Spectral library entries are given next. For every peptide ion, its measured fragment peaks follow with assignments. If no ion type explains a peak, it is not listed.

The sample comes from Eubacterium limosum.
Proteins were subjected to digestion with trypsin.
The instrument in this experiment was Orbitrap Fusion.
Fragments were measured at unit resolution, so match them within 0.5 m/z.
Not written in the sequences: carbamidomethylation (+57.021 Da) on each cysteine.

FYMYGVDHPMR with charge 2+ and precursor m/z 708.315
> 283.17, 0.41 = a2
> 311.16, 0.41 = b2
> 403.26, 0.51 = y3
> 442.27, 0.38 = b3
> 488.05, 0.27 = y8++
> 540.33, 0.77 = y4
> 541.38, 0.13 = y4 13C
> 553.46, 0.81 = y9++
> 635.00, 0.22 = y10++
> 655.32, 1.00 = y5
> 662.16, 0.59 = b5
> 699.49, 0.48 = precursor-H2O++
> 754.40, 0.16 = y6
> 811.41, 0.77 = y7
> 812.38, 0.32 = y7 13C
> 876.48, 0.13 = b7
> 974.50, 0.86 = y8
> 1013.41, 0.45 = b8
> 1014.42, 0.21 = b8 13C
> 1105.52, 0.41 = y9
> 1106.51, 0.21 = y9 13C
Estimated confidence: near certain

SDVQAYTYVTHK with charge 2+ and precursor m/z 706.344
> 284.18, 0.10 = y2 or b3-H2O
> 302.12, 0.13 = b3
> 385.21, 0.11 = y3
> 484.33, 0.29 = y4
> 501.32, 0.32 = b5
> 556.05, 0.23 = y9++
> 605.42, 0.83 = y10++
> 647.51, 0.16 = y5
> 697.42, 0.87 = precursor-H2O++
> 730.41, 0.11 = y6-H2O
> 748.45, 0.41 = y6
> 749.61, 0.24 = y6 13C
> 910.41, 0.10 = b8-H2O
> 911.65, 0.91 = y7
> 912.55, 0.25 = y7 13C
> 982.47, 1.00 = y8
> 983.55, 0.33 = y8 13C
> 1009.60, 0.11 = b9-H2O
> 1110.62, 0.30 = y9
Estimated confidence: near certain

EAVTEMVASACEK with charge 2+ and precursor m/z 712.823
> 436.22, 0.19 = y3
> 507.23, 0.18 = y4
> 508.25, 0.05 = y4 13C
> 512.33, 0.08 = b5-H2O
> 594.30, 0.35 = y5
> 595.26, 0.07 = y5 13C
> 643.41, 0.07 = b6-H2O
> 665.33, 0.32 = y6
> 666.31, 0.10 = y6 13C
> 704.11, 1.00 = precursor-H2O++
> 742.35, 0.12 = b7-H2O
> 743.29, 0.04 = b7-H2O 13C
> 760.36, 0.16 = b7
> 764.37, 0.18 = y7
> 765.37, 0.05 = y7 13C
> 813.45, 0.09 = b8-H2O
> 814.40, 0.05 = b8-H2O 13C
> 831.45, 0.20 = b8
> 832.44, 0.05 = b8 13C
> 895.45, 0.14 = y8
> 896.55, 0.06 = y8 13C
> 900.47, 0.08 = b9-H2O
> 918.50, 0.09 = b9
> 919.41, 0.05 = b9 13C
> 971.55, 0.07 = b10-H2O
> 989.47, 0.04 = b10
> 1024.52, 0.06 = y9
> 1025.62, 0.04 = y9 13C
> 1125.53, 0.13 = y10
> 1126.58, 0.06 = y10 13C
Estimated confidence: near certain